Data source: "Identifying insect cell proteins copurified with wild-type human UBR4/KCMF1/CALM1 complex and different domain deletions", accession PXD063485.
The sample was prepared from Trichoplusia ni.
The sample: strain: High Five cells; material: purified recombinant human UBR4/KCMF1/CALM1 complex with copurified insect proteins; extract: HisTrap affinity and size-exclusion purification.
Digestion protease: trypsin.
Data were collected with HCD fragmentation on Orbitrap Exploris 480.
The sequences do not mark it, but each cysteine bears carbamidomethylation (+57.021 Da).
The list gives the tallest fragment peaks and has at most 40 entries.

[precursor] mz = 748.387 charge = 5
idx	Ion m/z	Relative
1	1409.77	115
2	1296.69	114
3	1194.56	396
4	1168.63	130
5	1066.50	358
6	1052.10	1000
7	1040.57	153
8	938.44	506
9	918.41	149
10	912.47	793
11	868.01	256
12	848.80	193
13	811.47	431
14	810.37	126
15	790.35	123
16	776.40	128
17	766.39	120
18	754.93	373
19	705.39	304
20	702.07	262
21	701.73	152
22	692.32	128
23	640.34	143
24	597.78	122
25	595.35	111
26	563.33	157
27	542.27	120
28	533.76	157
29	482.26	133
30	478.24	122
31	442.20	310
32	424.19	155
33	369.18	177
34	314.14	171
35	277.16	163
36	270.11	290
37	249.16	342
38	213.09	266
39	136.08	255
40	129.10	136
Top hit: IYFRGEGDQQPDTQPGDVIIVLQQKPHDIFQR
Confidence in the match: 90%
Lower-ranked matches: -
Formula: C167H257N47O51
Calculated mass: 3736.8962 Da
Share of listed intensity explained: 88%
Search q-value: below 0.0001
Taxon: Trichoplusia ni
Ions assigned: 136.08 = immonium Y, 213.09 = internal-PD, 249.16 = a2, 270.11 = internal-PGD, 277.16 = b2, 314.14 = internal-PDT, 369.18 = internal-PGDV, 442.20 = internal-QPDT, 482.26 = internal-PGDVI, 533.76 = b9 2+, 563.33 = y4, 595.35 = internal-PGDVII, 597.78 = b10 2+, 640.34 = y10-NH3 2+, 701.73 = y18 3+, 702.07 = y18 3+ iso1, 705.39 = y11 2+, 754.93 = y12 2+, 766.39 = b6, 811.47 = y13 2+, 848.80 = y22 3+, 868.01 = y14 2+, 912.47 = y7, 938.44 = b8, 1040.57 = y8, 1052.10 = y18 2+, 1066.50 = b9, 1168.63 = y9, 1194.56 = b10, 1296.69 = y10, 1409.77 = y11